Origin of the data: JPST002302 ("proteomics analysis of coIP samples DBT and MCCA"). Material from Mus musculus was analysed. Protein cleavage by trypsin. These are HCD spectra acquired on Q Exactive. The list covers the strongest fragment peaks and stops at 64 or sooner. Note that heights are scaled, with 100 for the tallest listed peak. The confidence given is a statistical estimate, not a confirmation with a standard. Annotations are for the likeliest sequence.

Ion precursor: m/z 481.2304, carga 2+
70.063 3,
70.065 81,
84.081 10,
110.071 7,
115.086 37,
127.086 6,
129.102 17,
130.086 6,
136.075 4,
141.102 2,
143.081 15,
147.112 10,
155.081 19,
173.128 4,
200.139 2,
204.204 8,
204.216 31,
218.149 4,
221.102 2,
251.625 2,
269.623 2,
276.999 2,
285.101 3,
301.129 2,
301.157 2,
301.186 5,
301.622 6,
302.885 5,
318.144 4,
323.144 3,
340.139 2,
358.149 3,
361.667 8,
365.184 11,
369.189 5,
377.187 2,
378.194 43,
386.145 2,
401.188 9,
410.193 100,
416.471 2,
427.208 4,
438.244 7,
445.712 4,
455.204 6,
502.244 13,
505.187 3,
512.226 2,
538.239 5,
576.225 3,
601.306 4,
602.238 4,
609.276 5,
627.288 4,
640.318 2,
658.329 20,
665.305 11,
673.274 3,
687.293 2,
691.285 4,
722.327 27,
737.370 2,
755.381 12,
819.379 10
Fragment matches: 410.193: y7^2+, 70.065: immonium P, 378.194: y7-64^2+, 115.086: a2, 722.327: y6, 658.329: y6-64, 155.081: int. PG, 129.102: y1-18, 143.081: b2, 502.244: y4, 755.381: y7-64, 665.305: y5, 365.184: y3, 84.081: immonium K-17, 819.379: y7, 147.112: y1, 361.667: y6^2+, 438.244: y4-64, 110.071: immonium H, 127.086: int. PG-28, 130.086: y1-17, 455.204: int. PGYH, 301.186: y3-64, 218.149: y2, 136.075: immonium Y, 601.306: y5-64, 445.712: y8^2+, 318.144: int. PGY, 602.238: int. PGYHM(ox), 285.101: int. HM(ox), 673.274: int. PGYHM(ox)A, 505.187: int. GYHM(ox), 358.149: int. GYH, 251.625: y4^2+, 200.139: y2-18, 301.129: int. YH
Candidates:
- AAPGYHM(ox)AK	high, 99%
Modifications: oxidation on M7
Formula: C42H64N12O12S
Monoisotopic mass: 960.4487 Da
Precursor error: -2.6 ppm
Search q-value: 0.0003
Observed mass: 960.446 Da